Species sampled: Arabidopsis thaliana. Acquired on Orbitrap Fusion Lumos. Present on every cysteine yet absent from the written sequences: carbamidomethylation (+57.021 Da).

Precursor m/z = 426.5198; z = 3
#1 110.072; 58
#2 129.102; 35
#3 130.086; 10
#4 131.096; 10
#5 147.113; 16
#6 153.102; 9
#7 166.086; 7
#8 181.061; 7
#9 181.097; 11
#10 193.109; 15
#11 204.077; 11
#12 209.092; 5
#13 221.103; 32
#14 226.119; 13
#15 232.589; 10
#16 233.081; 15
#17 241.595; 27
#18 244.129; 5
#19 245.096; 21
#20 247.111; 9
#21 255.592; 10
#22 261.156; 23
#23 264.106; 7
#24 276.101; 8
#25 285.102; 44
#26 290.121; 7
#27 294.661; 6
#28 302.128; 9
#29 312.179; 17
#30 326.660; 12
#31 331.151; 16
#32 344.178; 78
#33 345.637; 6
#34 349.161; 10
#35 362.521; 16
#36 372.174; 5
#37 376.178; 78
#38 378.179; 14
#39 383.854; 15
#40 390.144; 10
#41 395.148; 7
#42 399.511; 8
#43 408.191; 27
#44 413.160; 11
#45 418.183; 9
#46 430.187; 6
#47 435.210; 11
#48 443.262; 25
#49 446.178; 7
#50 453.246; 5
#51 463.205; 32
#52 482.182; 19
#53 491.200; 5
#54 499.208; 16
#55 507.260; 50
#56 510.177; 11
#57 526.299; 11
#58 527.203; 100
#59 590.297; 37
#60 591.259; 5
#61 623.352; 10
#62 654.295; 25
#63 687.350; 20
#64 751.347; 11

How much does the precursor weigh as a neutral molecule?
Take the m/z, subtract 1.00728, multiply what remains by 3, and you get 1276.538 Da.

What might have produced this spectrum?
HM[Oxidation]QNPM[Oxidation]VM[Oxidation]NK
Certainty: 0.99

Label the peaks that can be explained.
immonium H 110.072
y(1)-H2O 129.102
y(1)-NH3 130.086
y(1) 147.113
b(2)-CH4SO 221.103
y(2)-NH3 244.129
internal PM[Oxidation] 245.096
internal M[Oxidation]V 247.111
b(4)-NH3++ 255.592
y(2) 261.156
b(4)++ 264.106
internal M[Oxidation]Q 276.101
b(2) 285.102
y(6)-CH4SO++ 344.178
b(3)-CH4SO 349.161
y(6)++ 376.178
internal M[Oxidation]QN 390.144
b(3)-H2O 395.148
y(3) 408.191
b(3) 413.160
y(4)-CH4SO 443.262
b(4)-CH4SO 463.205
internal PM[Oxidation]VM[Oxidation] 491.200
a(4) 499.208
y(4) 507.260
b(4)-NH3 510.177
b(4) 527.203
y(5)-CH4SO 590.297
y(5) 654.295
y(6)-CH4SO 687.350
y(6) 751.347

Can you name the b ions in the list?
b2, b3 and b4.

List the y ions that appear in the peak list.
y1, y2, y3, y4, y5 and y6.